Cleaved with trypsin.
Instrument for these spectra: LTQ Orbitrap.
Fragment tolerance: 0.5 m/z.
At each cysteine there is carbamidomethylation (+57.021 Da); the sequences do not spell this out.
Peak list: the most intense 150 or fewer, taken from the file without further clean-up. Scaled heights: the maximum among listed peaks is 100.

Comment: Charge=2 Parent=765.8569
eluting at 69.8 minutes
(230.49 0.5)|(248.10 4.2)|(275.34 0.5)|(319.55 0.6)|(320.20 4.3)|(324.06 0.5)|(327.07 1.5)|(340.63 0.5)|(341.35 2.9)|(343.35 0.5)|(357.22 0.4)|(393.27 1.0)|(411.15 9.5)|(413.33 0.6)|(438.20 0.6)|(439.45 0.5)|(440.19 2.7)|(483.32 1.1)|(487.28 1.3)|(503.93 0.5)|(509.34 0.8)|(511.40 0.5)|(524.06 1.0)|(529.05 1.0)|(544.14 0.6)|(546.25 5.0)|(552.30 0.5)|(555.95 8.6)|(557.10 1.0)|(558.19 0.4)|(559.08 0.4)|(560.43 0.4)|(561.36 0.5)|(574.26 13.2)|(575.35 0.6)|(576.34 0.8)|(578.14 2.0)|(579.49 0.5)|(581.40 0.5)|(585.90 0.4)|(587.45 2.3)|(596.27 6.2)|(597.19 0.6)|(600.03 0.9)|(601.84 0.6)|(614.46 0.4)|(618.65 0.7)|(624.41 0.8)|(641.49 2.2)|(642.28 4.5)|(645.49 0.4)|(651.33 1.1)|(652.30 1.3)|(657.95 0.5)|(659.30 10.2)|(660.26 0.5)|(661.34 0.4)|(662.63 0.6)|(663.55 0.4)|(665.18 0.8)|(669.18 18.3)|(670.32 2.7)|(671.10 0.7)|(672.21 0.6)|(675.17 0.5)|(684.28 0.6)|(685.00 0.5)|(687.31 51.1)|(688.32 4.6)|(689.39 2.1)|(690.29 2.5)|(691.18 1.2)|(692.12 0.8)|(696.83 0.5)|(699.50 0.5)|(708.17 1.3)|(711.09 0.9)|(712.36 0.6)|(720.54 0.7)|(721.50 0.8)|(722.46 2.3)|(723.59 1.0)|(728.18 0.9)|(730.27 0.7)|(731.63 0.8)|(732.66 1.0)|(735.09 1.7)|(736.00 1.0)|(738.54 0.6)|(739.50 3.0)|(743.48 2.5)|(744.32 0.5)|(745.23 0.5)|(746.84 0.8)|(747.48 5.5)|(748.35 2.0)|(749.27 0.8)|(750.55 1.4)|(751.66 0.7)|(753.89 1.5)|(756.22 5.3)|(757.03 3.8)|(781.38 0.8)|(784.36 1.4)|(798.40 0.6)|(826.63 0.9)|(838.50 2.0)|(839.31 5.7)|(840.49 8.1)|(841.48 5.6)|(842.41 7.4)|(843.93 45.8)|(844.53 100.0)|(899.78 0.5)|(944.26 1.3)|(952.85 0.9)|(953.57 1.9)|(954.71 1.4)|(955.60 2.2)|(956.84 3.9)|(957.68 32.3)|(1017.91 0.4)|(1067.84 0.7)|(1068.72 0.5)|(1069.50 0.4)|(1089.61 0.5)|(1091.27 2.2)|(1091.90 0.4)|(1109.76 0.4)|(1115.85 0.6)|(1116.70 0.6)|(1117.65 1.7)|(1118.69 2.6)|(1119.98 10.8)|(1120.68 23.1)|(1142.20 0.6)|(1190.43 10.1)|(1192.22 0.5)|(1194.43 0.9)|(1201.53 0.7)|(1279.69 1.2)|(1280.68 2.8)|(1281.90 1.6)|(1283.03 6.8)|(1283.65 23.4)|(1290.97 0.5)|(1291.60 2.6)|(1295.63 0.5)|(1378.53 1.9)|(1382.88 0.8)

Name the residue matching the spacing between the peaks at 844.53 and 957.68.
With a residue mass of 113.08, leucine or isoleucine (L/I) matches the gap of 113.15.

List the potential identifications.
SCYYLPCFVTSK[Label:13C(6)], high

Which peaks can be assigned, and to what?
| m/z | ion |
|---|---|
| 844.53 | y_7+ |
| 687.31 | b_5+ |
| 957.68 | y_8+ |
| 1283.65 | y_10+ |
| 1120.68 | y_9+ |
| 669.18 | b_5-H2O+ |
| 574.26 | b_4+ |
| 659.30 | a_5+ |
| 1190.43 | b_9+ |
| 411.15 | b_3+ |
| 747.48 | y_6+ |
| 546.25 | a_4+ |
| 688.32 | b_5+ isotope |
| 642.28 | y_10++ |
| 248.10 | b_2+ |
| 341.35 | y_3+ |
| 440.19 | y_4+ |
| 670.32 | b_5-H2O+ isotope |
| 1291.60 | b_10+ |
| 722.46 | y_11++ |
| 587.45 | y_5+ |
| 748.35 | y_6+ isotope |
| 575.35 | b_4+ isotope |